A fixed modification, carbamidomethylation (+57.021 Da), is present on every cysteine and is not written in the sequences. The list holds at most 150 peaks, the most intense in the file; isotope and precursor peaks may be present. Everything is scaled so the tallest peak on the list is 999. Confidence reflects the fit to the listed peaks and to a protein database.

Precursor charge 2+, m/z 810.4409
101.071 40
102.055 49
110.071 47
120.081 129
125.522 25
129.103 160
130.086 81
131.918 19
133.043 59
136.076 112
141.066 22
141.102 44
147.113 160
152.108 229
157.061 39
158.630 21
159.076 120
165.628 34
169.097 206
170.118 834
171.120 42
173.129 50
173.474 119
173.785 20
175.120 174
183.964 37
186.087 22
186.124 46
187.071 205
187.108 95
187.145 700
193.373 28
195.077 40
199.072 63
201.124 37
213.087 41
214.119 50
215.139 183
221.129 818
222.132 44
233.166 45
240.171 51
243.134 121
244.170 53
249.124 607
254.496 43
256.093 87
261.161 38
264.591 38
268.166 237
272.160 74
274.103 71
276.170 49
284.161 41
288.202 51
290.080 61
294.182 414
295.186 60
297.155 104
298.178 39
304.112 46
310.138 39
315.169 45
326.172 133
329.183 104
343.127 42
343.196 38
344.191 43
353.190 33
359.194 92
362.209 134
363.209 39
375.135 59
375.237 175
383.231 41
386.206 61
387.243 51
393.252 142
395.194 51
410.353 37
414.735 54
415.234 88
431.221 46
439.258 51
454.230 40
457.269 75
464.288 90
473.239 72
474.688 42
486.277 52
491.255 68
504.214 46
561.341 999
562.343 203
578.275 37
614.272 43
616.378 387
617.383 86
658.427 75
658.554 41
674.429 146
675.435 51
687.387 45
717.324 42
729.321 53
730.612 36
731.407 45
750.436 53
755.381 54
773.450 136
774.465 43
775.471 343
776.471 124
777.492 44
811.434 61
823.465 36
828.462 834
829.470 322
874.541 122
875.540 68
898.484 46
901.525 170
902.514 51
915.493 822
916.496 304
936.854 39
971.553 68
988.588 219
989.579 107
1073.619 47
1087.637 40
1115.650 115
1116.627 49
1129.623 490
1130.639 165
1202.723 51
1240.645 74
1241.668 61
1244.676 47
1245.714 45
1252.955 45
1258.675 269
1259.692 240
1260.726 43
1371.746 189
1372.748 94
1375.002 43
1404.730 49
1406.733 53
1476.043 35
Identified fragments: y1 (175.120); y2 (288.202); y3 (375.237); y5 (616.378); y6 (731.407); y7 (828.462); y7(2+) (414.735); y8 (915.493); y9 (1129.623); y10 (1258.675); y11 (1371.746); b2 (249.124); b3 (362.209); b4 (491.255); y10-H2O (1240.645); b4-H2O (473.239); a2 (221.129); internal-PDL (326.172); internal-LQS (329.183); internal-LEK(hib)-H2O (439.258); internal-PDLQ (454.230); internal-LEK(hib) (457.269); immonium Q (101.071); immonium E (102.055); immonium F (120.081); a2 13C (222.132); b3 13C (363.209); y5 13C (617.383); y7 13C (829.470); y8 13C (916.496); y11 13C (1372.748)
Sequence: TFLEK(hib)SPDLQSLR (probable, 90%)
PTMs: hydroxyisobutyrylation on K5; Chemical formula: C72H118N18O24; Intensity explained: 37%; Backbone bonds with an ion: 10 of 12; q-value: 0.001; Observed mass: 1618.867 Da

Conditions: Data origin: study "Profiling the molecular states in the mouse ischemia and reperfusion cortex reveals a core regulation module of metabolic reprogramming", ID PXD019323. Sample from Mus musculus. Digested with trypsin. Setup: Q Exactive Plus, HCD.